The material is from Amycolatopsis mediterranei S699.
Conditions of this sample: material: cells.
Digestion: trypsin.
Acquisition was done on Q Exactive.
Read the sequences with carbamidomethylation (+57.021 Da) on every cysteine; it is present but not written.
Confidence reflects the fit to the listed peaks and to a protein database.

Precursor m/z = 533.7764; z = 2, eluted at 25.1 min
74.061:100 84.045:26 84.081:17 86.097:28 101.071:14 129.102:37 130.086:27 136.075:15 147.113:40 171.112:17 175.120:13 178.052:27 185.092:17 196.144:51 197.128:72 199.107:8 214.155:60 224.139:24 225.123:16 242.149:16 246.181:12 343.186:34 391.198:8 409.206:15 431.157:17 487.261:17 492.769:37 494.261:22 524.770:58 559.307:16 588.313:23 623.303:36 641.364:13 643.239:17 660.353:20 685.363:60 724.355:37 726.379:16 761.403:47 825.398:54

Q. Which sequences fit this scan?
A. QLTTEM[Oxidation]TVK
How sure: confident, 99%

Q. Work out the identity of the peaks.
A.
- 74.061: immonium T
- 84.045: immonium E-H2O
- 84.081: immonium K-NH3
- 86.097: immonium L/I
- 101.071: a1
- 129.102: y1-H2O
- 130.086: y1-NH3
- 147.113: y1
- 214.155: a2
- 224.139: b2-H2O
- 225.123: b2-NH3
- 242.149: b2
- 246.181: y2
- 494.261: y4
- 524.770: prec-H2O 2+
- 559.307: y5-CH4SO
- 623.303: y5
- 660.353: y6-CH4SO
- 724.355: y6
- 761.403: y7-CH4SO
- 825.398: y7